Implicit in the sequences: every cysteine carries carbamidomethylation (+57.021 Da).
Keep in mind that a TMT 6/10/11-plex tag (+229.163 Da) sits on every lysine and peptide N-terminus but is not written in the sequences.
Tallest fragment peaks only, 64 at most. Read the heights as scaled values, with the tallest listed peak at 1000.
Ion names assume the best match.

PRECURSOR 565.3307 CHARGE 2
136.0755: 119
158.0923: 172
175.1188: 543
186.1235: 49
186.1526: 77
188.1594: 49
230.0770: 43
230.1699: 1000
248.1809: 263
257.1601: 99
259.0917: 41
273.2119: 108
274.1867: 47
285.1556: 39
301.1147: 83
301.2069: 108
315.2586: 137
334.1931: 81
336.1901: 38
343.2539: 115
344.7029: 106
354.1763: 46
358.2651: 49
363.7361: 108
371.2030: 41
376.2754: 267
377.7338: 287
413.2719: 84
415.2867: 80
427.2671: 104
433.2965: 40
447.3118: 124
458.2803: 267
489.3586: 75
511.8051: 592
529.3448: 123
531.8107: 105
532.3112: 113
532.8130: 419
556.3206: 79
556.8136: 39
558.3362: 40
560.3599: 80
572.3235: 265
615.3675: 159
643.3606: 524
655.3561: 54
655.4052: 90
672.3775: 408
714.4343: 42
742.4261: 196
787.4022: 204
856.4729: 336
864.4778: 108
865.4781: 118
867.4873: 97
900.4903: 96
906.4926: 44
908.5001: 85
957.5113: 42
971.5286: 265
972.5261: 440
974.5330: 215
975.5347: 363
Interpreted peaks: 175.1188 (y1 +R); 274.1867 (y2 +V); 558.3362 (y5 +AVN); 672.3775 (y6 +N); 787.4022 (y7 +D); 343.2539 (b1 +I); 458.2803 (b2 +D); 572.3235 (b3 +N); 643.3606 (b4 +A); 742.4261 (b5 +V); 856.4729 (b6 +N); 158.0923 (y1-NH3); 257.1601 (y2-NH3); 371.2030 (y3-NH3); 655.3561 (y6-NH3); 315.2586 (a1); 615.3675 (a4); 714.4343 (a5); 556.3206 (precursor-H2O++); 556.8136 (precursor-NH3++); 285.1556 (internal NAV); 301.1147 (internal DNA); 230.1699 (intact tag)
Leading candidate: IDNAVNVR - 99%
Formula: C45[13C]4H85N14[15N]O15
Calculated monoisotopic mass: 1128.6454 Da
Explained intensity: 46%
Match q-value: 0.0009
Order not shown by the fragments: none

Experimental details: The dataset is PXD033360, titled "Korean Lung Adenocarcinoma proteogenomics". Origin (species): Homo sapiens. The sample: material: lung tissue; clinical group: never-smoker lung adenocarcinoma without EGFR or ALK alteration; extract: tryptic peptides, high-pH reversed-phase fraction, global proteome; fraction: 12. Proteins were proteolysed with trypsin. MS instrument: Q Exactive | fragmentation: HCD.